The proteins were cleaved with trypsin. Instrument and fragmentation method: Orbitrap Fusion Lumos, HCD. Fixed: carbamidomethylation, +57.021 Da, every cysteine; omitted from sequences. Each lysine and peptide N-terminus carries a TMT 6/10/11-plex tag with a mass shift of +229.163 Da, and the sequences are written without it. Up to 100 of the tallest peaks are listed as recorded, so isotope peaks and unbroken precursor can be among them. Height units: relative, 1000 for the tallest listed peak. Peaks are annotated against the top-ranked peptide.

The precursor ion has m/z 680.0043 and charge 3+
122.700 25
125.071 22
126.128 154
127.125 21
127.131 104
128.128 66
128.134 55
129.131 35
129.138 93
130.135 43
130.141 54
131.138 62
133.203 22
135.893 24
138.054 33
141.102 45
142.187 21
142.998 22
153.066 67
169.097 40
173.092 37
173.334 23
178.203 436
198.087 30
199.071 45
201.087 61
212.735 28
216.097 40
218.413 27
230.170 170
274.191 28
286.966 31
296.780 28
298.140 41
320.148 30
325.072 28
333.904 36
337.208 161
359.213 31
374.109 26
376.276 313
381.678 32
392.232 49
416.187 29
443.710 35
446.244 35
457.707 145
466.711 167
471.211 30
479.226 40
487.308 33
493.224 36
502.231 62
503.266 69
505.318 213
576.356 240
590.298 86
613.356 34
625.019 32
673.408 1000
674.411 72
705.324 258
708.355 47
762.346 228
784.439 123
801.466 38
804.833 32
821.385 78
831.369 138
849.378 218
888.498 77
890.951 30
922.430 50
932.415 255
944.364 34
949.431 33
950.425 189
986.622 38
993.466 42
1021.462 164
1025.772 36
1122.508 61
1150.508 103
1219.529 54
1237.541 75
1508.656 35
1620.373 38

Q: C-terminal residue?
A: K, lysine.

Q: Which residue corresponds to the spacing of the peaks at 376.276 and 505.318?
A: Gap of 129.042 observed, consistent with residue mass 129.043 for glutamate (E).

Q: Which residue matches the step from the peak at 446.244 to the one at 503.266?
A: Observed difference: 57.022. Matching residue: glycine (G). Residue mass: 57.021.

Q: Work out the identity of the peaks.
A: 376.28 y1 +K, 505.32 y2 +E, 576.36 y3 +A, 673.41 y4 +P, 337.21 y4(2+), 801.47 y5 +Q, 888.50 y6 +S, 359.21 b1 +E, 446.24 b2 +S, 503.27 b3 +G, 590.30 b4 +S, 705.32 b5 +D, 762.35 b6 +G, 849.38 b7 +S, 950.43 b8 +T, 1021.46 b9 +A, 1150.51 b10 +E, 1237.54 b11 +S, 487.31 y2-18, 784.44 y5-17, 392.23 y5-18(2+), 831.37 b7-18, 932.42 b8-18, 1219.53 b11-18, 821.39 a7, 922.43 a8, 993.47 a9, 1122.51 a10, 141.10 int. PA-28, 169.10 int. PA, 173.09 int. TA, 198.09 int. SQ-18, 201.09 int. AE, 216.10 int. SQ, 298.14 int. PAE, 230.17 tag ion, 126.13 tag reporter, 127.13 tag reporter, 127.13 tag reporter, 128.13 tag reporter, 128.13 tag reporter, 129.13 tag reporter, 129.14 tag reporter, 130.14 tag reporter, 130.14 tag reporter, 131.14 tag reporter, 674.41 y4 M+1

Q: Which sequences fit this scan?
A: ESGSDGSTAESQPAEK
Assignment confidence: 99%

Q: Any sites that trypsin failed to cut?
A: No.